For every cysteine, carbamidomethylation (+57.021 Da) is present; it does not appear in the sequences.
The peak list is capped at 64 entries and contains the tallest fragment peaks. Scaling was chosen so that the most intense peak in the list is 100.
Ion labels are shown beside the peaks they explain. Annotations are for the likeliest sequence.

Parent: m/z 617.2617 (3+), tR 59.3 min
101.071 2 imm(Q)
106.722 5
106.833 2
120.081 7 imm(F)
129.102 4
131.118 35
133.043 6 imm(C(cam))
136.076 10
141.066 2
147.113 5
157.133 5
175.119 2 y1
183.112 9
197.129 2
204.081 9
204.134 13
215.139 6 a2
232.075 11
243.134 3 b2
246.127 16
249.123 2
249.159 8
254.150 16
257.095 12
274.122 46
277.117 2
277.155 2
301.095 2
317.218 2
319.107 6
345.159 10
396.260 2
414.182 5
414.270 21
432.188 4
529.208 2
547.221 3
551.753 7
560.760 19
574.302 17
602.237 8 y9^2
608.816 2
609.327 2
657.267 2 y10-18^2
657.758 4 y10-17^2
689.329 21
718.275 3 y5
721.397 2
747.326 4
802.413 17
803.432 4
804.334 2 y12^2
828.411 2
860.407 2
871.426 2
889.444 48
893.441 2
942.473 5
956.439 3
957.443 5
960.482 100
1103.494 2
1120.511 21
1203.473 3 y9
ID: EIFEQPDCIHDCMR [0.90]
Molecular formula: C76H116N22O26S3
Error: +2.1 ppm
Matched intensity: 8%
Measured neutral mass: 1848.763 Da
Probably mixed in: ICASLDCPLGK (2+, m/z 617.30): 147.113 y1 | 204.134 y2 | 274.122 b2 | 317.218 y3 | 345.159 b3 | 414.270 y4 | 574.302 y5 | 689.329 y6 | 802.413 y7 | 889.444 y8 | 960.482 y9 | 1120.511 y10

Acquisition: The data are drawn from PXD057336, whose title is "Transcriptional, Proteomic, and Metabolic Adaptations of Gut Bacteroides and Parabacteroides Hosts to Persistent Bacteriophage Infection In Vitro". Pellets and lyophilized supernatants were lysed in SDS/TEAB, reduced with DTT, alkylated with IAA and trypsin-digested on S-Trap columns. 1D nanoLC-MS/MS ran on a 75 cm C18 column with a 140 min gradient on an Orbitrap Exploris 480, top-15 DDA. The enzyme used for digestion was trypsin. The spectra come from Orbitrap Exploris 480, and fragmentation was by HCD.